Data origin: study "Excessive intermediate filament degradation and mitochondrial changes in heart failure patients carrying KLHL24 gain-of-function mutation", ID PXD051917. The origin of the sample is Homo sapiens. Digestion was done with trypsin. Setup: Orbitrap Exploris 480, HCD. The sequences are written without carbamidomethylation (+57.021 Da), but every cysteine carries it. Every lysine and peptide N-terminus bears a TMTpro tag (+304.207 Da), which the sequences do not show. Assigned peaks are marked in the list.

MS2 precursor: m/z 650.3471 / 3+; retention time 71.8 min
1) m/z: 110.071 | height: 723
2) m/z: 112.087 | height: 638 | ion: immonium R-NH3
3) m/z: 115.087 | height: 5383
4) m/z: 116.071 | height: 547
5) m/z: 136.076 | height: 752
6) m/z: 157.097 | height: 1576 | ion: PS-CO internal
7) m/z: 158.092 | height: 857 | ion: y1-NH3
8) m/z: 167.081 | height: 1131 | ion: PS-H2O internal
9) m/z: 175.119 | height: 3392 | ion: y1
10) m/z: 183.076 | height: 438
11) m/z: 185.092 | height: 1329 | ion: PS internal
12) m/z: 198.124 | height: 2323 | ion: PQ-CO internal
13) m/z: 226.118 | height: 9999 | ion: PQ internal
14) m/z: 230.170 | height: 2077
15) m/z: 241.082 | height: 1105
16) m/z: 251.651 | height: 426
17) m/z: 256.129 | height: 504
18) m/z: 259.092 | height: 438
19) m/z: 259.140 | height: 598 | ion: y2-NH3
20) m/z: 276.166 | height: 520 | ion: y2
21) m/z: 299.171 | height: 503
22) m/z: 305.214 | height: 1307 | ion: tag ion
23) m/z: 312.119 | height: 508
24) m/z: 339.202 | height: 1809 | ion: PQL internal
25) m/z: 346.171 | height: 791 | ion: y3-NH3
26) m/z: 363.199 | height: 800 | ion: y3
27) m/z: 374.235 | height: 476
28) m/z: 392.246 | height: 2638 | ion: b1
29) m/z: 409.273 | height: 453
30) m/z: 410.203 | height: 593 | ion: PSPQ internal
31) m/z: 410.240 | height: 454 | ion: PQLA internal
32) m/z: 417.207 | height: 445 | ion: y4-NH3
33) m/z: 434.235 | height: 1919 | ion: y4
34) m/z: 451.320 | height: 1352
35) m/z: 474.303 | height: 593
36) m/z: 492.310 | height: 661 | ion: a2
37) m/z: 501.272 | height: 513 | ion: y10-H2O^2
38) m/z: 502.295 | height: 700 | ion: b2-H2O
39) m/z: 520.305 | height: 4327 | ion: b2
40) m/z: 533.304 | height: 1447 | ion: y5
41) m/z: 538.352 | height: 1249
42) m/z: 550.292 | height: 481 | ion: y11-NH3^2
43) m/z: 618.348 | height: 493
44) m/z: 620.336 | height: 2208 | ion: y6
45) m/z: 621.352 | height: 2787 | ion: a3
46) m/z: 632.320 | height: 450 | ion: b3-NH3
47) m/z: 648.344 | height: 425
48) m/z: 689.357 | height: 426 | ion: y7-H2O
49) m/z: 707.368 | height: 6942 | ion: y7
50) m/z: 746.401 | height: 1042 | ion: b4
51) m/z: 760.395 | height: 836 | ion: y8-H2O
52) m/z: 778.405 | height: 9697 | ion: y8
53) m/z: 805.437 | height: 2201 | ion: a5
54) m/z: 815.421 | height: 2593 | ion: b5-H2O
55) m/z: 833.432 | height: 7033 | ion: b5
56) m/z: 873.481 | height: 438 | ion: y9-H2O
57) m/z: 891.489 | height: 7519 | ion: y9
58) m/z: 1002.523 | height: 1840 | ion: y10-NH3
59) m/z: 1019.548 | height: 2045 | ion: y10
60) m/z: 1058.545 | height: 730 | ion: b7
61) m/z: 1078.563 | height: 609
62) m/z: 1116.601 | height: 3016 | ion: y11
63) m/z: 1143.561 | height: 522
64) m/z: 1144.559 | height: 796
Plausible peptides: {"SQEPSPQLASSVASTR": 0.99}
Bonds covered: 14 of 15
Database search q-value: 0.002
Protein match: PDZ and LIM domain protein 5 (PDLIM5, Q96HC4)
Measured neutral mass: 1948.019 Da
Specificity: one end was not made by the enzyme